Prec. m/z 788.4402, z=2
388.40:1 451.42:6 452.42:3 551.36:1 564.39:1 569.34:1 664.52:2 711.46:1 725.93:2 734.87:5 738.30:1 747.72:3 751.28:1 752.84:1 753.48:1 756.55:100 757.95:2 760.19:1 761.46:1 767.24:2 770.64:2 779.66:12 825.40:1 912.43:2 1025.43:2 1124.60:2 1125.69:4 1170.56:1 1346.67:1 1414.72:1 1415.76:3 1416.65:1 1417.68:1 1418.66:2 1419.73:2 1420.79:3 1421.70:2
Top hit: (+304.21)-M(+15.99)VLSNMEK(+304.21) (0.99)
Modified residues: a TMTpro tag on the N-terminus, oxidation on M1 and a TMTpro tag on K8 | Chemical formula: C55[13C]14H120N12[15N]4O20S2 | Organism: Homo sapiens
What each peak is:
| m/z | ion |
|---|---|
| 451.42 | y1 |
| 779.66 | precursor-H2O 2+ |
| 912.43 | y5 |
| 1025.43 | y6 |
| 1125.69 | b7 |

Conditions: The sample derives from Homo sapiens. Protein cleavage by trypsin. Instrument: Orbitrap Fusion Lumos; fragmentation: CID. Expect fragment mass errors of up to 0.5 m/z.